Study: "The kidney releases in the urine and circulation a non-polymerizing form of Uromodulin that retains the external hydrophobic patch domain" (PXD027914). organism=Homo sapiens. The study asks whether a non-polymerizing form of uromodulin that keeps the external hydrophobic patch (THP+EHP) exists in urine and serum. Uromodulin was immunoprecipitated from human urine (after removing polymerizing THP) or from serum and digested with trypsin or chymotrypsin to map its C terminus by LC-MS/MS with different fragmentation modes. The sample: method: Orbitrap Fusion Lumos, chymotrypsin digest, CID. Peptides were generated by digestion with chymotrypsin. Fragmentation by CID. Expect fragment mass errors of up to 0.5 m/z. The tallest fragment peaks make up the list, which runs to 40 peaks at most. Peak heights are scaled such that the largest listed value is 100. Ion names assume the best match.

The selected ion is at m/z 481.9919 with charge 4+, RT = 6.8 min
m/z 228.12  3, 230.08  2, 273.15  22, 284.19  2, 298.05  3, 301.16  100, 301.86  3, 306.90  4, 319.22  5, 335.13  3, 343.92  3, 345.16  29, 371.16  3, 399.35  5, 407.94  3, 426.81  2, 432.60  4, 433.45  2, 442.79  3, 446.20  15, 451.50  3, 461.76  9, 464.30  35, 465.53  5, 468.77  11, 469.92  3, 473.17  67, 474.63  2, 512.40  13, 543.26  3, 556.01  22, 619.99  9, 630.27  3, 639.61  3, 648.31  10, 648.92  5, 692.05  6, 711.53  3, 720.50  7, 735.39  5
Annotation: 512.40 y10++; 556.01 y11++ +S; 619.99 y12++ +Q; 648.31 y13++ +G; 692.05 y14++ +S; 461.76 y14+++; 720.50 y15++ +G; 399.35 b4+; 543.26 b6+ +SG; 630.27 b7+ +S
Hits:
1. GRQGSGSGQSPSRGRHGSGL, 0.99
Modified residues: none
Elemental formula: C74H125N33O28
Calculated monoisotopic mass: 1923.9372 Da
Precursor mass error: +0.7 ppm
Backbone bonds with an ion: 7 of 19
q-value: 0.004
Species: Homo sapiens
Measured neutral mass: 1923.938 Da
Cleavage: one end was not made by the enzyme